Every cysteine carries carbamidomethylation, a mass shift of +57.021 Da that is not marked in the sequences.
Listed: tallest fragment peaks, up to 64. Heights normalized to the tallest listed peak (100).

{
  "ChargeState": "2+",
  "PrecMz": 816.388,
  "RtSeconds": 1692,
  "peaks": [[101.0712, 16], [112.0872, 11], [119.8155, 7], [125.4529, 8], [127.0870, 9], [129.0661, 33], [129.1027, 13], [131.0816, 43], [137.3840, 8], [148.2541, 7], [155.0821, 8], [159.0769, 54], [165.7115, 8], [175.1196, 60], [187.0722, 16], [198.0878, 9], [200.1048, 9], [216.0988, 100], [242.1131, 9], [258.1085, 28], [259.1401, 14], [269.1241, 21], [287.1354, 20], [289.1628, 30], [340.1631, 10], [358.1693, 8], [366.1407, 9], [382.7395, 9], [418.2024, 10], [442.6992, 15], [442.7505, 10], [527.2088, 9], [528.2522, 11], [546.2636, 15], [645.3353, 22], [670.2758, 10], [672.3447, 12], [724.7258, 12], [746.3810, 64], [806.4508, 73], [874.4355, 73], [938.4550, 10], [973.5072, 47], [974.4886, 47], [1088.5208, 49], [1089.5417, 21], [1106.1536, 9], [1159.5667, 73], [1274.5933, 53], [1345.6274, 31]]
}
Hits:
* SAGAADADVQTVQENR	99%
Mods: none
Molecular formula: C64H106N22O28
Monoisotopic mass: 1630.7547 Da
Backbone bonds with an ion: 14 of 15
Neutral mass: 1630.761 Da
Order not shown by the fragments: S1-A2
Labelled peaks: {"175.1196": "y1", "289.1628": "y2", "418.2024": "y3", "546.2636": "y4", "645.3353": "y5", "746.3810": "y6", "874.4355": "y7", "973.5072": "y8", "1088.5208": "y9", "1159.5667": "y10", "1274.5933": "y11", "1345.6274": "y12", "159.0769": "b2", "216.0988": "b3", "287.1354": "b4", "358.1693": "b5", "528.2522": "y4-H2O", "198.0878": "b3-H2O", "269.1241": "b4-H2O", "340.1631": "b5-H2O", "131.0816": "a2", "259.1401": "a4", "129.0661": "internal AG", "187.0722": "internal AD", "200.1048": "internal AGA", "258.1085": "internal QE", "101.0712": "immonium Q", "112.0872": "immonium R-NH3"}

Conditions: Sample conditions: material: cell pellet. Digest: trypsin. The mass spectrometer was Q Exactive.